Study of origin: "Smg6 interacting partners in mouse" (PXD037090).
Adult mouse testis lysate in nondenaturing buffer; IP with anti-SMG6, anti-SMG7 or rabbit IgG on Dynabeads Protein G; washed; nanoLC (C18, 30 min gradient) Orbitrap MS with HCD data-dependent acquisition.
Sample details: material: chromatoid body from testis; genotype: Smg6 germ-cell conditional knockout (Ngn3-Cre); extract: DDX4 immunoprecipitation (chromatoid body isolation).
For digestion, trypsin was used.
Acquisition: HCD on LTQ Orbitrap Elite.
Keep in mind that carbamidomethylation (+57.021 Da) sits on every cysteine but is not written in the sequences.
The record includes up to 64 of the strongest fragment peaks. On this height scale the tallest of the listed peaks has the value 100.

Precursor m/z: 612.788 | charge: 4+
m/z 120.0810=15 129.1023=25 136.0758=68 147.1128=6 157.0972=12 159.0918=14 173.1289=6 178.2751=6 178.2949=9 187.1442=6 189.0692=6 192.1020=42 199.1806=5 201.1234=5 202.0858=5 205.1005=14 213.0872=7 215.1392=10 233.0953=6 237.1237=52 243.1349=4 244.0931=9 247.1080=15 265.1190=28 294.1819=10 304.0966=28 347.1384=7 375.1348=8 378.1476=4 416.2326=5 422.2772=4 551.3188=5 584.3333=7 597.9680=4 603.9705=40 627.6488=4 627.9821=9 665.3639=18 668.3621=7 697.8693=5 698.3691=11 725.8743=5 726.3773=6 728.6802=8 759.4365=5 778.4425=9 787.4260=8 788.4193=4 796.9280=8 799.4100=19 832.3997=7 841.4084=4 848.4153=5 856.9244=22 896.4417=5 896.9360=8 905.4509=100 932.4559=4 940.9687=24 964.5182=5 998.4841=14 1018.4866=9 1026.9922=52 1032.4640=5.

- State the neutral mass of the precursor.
  2447.123 Da. Working: subtract the proton mass 1.00728 from the m/z, then multiply by 4.

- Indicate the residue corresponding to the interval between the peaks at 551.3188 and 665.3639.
  It works out to 114.0451, which fits asparagine (N) (residue mass 114.0429).

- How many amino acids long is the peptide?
  20 residues long.

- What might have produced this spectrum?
  YTMGDAPDFDRSQWLNEKFK
Assignment confidence: near certain, 99%
Next best: nothing close

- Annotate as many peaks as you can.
  y_1 = 147.1128, y_2 = 294.1819, y_3 = 422.2772, y_4 = 551.3188, y_5 = 665.3639, y_6 = 778.4425, y_7 = 964.5182, y_10(2+) = 668.3621, y_11(2+) = 725.8743, y_12(2+) = 799.4100, y_13(2+) = 856.9244, y_14(2+) = 905.4509, y_14(3+) = 603.9705, y_15(2+) = 940.9687, y_15(3+) = 627.6488, y_16(2+) = 998.4841, y_17(2+) = 1026.9922, y_18(3+) = 728.6802, b_2 = 265.1190, y_1-H2O = 129.1023, y_13-NH3(2+) = 848.4153, y_14-H2O(2+) = 896.4417, y_14-NH3(2+) = 896.9360, y_15-NH3(2+) = 932.4559, y_17-NH3(2+) = 1018.4866, b_2-H2O = 247.1080, b_3-H2O = 378.1476, a_2 = 237.1237, internal MG = 189.0692, internal TM-CO = 205.1005, internal PD = 213.0872, internal TM = 233.0953, internal NE = 244.0931, internal MGD = 304.0966, internal MGDA = 375.1348, imm(F) = 120.0810, imm(Y) = 136.0758, imm(W) = 159.0918, y_15(3+) isotope = 627.9821, y_11(2+) isotope = 726.3773